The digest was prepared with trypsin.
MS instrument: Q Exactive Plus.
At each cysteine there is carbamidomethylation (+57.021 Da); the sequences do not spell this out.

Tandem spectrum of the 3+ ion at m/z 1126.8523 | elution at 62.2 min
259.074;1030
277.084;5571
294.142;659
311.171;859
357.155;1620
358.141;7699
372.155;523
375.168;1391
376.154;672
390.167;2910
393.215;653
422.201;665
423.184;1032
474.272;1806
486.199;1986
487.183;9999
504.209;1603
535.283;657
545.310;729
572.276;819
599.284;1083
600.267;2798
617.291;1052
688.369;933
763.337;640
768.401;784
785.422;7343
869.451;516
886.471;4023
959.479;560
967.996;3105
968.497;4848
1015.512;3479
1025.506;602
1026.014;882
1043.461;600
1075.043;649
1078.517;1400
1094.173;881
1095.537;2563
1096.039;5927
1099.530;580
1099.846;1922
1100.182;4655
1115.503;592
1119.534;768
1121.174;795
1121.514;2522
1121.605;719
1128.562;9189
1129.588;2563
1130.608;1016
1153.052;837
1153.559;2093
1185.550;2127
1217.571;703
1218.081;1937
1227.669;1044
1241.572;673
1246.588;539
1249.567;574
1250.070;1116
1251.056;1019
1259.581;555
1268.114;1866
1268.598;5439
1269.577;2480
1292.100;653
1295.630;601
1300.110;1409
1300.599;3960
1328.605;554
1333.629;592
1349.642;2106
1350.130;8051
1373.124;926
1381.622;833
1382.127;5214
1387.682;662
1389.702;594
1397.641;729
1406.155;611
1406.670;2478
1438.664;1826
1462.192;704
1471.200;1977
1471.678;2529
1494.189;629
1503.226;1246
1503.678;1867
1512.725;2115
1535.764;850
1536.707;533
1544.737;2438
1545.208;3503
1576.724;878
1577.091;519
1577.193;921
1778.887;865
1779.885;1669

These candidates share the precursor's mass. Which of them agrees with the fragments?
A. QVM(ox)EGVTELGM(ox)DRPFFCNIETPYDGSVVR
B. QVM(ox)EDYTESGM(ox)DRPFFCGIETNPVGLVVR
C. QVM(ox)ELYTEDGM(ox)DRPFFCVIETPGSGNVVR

C - QVM(ox)ELYTEDGM(ox)DRPFFCVIETPGSGNVVR. Matched ions (b and y): 3 for A, 3 for B and 15 for C.

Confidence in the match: almost certain
Fragment matches:
- y7, 688.369
- y8, 785.422
- y8^2, 393.215
- y9, 886.471
- y10, 1015.512
- y12, 1227.669
- y13, 1387.682
- y16, 1778.887
- y17^2, 967.996
- y18^2, 1025.506
- y22^2, 1249.567
- y24^2, 1381.622
- b3, 375.168
- b4, 504.209
- b5, 617.291
- y8-NH3, 768.401
- y9-NH3, 869.451
- y17-NH3^2, 959.479
- y22-CH4SO^2, 1217.571
- y24-NH3^2, 1373.124
- y26-NH3^2, 1494.189
- b3-CH4SO, 311.171
- b3-H2O, 357.155
- b3-NH3, 358.141
- b4-H2O, 486.199
- b4-NH3, 487.183
- b5-H2O, 599.284
- b5-NH3, 600.267
- b6-NH3, 763.337
- precursor-NH3^3, 1121.174
- internal M(ox)EL-H2O, 372.155
- internal VM(ox)E, 376.154
- internal M(ox)EL, 390.167
- y17^2 M+1, 968.497
- y18^2 M+1, 1026.014
- precursor-NH3^3 M+1, 1121.514
- y22-CH4SO^2 M+1, 1218.081
- y22^2 M+1, 1250.070
- y16 M+1, 1779.885